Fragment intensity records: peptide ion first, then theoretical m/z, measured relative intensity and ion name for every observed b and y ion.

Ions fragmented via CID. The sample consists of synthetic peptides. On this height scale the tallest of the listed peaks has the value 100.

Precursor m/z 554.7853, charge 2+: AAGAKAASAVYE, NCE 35
271.140 1 b4
311.124 67 y2
399.235 10 b5
410.192 6 y3
470.272 3 b6
481.229 26 y4
483.748 3 y10²⁺
519.267 1 y11²⁺
541.309 8 b7
568.261 7 y5
628.341 4 b8
699.378 10 b9
710.336 1 y7
798.447 100 b10
838.430 2 y8
961.510 16 b11
966.489 2 y10

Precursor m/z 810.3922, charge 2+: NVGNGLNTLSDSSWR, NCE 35
271.140 1 b3
361.198 7 y2
385.183 4 b4
425.706 6 y7²⁺
442.204 3 b5
448.230 14 y3
535.262 29 y4
555.289 10 b6
589.794 4 y10²⁺
618.304 4 y11²⁺
650.289 29 y5
669.331 7 b7
675.326 9 y12²⁺
703.837 79 y13²⁺
737.321 100 y6
753.371 40 y14²⁺
770.379 11 b8
850.405 39 y7
883.463 20 b9
951.453 34 y8
970.495 6 b10
1065.496 71 y9
1085.522 14 b11
1172.554 4 b12
1178.580 10 y10
1235.601 29 y11
1259.586 3 b13
1349.644 11 y12
1406.666 33 y13
1445.666 3 b14

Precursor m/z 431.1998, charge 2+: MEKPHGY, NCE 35
182.081 13 y1
239.103 31 y2
243.623 5 b4²⁺
261.090 39 b2
301.158 6 y5²⁺
312.152 7 b5²⁺
340.663 12 b6²⁺
365.680 4 y6²⁺
376.162 17 y3
389.185 5 b3
473.214 21 y4
486.238 1 b4
601.309 100 y5
623.297 42 b5
680.318 5 b6
730.352 52 y6